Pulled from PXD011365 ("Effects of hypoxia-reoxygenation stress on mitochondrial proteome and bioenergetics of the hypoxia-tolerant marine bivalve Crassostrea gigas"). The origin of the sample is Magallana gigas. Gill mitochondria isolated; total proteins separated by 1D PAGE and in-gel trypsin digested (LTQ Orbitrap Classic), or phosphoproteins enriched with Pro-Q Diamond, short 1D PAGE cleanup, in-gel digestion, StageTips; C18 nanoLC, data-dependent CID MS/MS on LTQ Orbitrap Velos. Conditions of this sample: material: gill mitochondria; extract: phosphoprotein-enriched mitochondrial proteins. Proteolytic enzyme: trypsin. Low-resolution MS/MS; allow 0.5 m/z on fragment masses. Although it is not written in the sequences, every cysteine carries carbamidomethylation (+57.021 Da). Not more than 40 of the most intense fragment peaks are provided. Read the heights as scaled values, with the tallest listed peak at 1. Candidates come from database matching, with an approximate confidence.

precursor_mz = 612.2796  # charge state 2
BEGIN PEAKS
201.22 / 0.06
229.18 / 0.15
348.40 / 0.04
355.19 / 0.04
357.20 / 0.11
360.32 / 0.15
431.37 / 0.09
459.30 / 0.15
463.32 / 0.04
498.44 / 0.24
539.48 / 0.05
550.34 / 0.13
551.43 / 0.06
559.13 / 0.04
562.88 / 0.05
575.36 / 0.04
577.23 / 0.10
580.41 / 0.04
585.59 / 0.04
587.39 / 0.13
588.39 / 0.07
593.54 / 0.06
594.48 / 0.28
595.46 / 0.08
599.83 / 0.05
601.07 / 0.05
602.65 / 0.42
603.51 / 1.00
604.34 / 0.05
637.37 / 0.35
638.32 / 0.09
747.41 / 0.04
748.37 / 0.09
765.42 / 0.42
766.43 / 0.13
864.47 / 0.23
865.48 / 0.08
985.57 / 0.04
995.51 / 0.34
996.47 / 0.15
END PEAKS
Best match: VEMVQSSDGSGK (0.99)
Elemental formula: C48H82N14O21S
Calculated mass: 1222.5500 Da
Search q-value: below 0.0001
Precursor neutral mass: 1222.545 Da
Order not shown by the fragments: G9-K12
Peak labels: 201.22 = a2 | 229.18 = b2 | 348.40 = y4 | 360.32 = b3 | 431.37 = a4 | 459.30 = b4 | 463.32 = y5 | 498.44 = y10 2+ | 550.34 = y6 | 551.43 = y6 M+1 | 562.88 = y11 2+ | 587.39 = b5 | 603.51 = precursor-H2O 2+ | 637.37 = y7 | 638.32 = y7 M+1 | 747.41 = y8-H2O | 748.37 = y8-NH3 | 765.42 = y8 | 766.43 = y8 M+1 | 864.47 = y9 | 865.48 = y9 M+1 | 995.51 = y10 | 996.47 = y10 M+1